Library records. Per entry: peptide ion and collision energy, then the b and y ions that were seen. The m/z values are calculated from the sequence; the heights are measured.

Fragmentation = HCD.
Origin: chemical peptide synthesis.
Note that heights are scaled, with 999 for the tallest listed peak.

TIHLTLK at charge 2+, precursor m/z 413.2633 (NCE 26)
147.1128 228 y1+
215.1390 189 b2+
233.1446 1 b4++
260.1969 53 y2+
283.6685 5 b5++
306.1974 999 y5++
352.1979 255 b3+
361.2445 195 y3+
362.7394 171 y6++
465.2820 118 b4+
474.3286 179 y4+
566.3297 59 b5+
611.3875 693 y5+
679.4138 15 b6+
724.4716 20 y6+

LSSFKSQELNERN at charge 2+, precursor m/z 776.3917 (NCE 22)
289.1619 157 y2+
418.2045 108 y3+
435.2238 150 b4+
532.2474 290 y4+
559.2834 317 y9++
563.3188 176 b5+
632.8177 421 y10++
645.3315 179 y5+
650.3508 147 b6+
676.3337 595 y11++
710.3650 496 b12++
719.8497 533 y12++
774.3741 240 y6+
778.4094 88 b7+
902.4326 184 y7+
907.4520 112 b8+
989.4647 999 y8+
1020.5360 78 b9+
1117.5596 190 y9+
1263.6216 96 b11+

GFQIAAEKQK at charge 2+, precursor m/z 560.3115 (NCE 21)
147.1128 122 y1+
205.0972 95 b2+
275.1714 76 y2+
333.1557 643 b3+
403.2664 106 y3+
446.2398 275 b4+
458.2665 619 y8++
532.3090 97 y4+
603.3461 462 y5+
674.3832 999 y6+
717.3566 260 b7+
787.4672 630 y7+
915.5258 245 y8+
973.5101 75 b9+

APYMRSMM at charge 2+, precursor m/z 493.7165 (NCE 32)
150.0583 423 y1+
169.0972 107 b2+
332.1605 40 b3+
458.1979 452 y7++
524.2319 100 y4+
655.2725 431 y5+
818.3358 999 y6+
837.3746 36 b7+
915.3885 153 y7+

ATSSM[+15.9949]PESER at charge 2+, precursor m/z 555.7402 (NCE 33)
173.0921 123 b2+
175.1190 162 y1+
309.1481 35 y5++
382.6658 63 y6++
391.1936 59 y3+
469.6978 48 y8++
520.2217 54 y9++
520.2361 54 y4+
617.2889 999 y5+
764.3243 112 y6+
851.3564 129 y7+
938.3884 202 y8+

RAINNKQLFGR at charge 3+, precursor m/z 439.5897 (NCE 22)
175.1190 109 y1+
232.1404 78 y2+
310.6794 116 y5++
341.2296 107 b3+
349.2088 76 b6++
374.7269 109 y6++
379.2088 326 y3+
413.2381 384 b7++
431.7483 46 y7++
455.2725 206 b4+
469.7802 155 b8++
492.2929 739 y4+
569.3154 382 b5+
620.3515 999 y5+
697.4104 454 b6+

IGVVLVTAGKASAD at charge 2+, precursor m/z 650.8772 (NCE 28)
134.0448 57 y1+
171.1128 113 b2+
205.0819 116 y2+
270.1812 597 b3+
292.1139 41 y3+
360.6798 7 y8++
363.1510 28 y4+
369.2496 645 b4+
410.2140 10 y9++
482.3337 485 b5+
491.2460 75 y5+
505.3239 19 b11++
516.2902 55 y11++
548.2675 460 y6+
548.8398 22 b12++
565.8244 8 y12++
581.4021 200 b6+
584.3585 12 b13++
619.3046 353 y7+
682.4498 42 b7+
720.3522 999 y8+
753.4869 38 b8+
810.5084 12 b9+
819.4207 768 y9+
932.5048 550 y10+
938.6033 15 b10+
1009.6404 55 b11+
1031.5731 205 y11+
1096.6725 56 b12+
1130.6416 19 y12+
1167.7096 7 b13+
1187.6631 45 y13+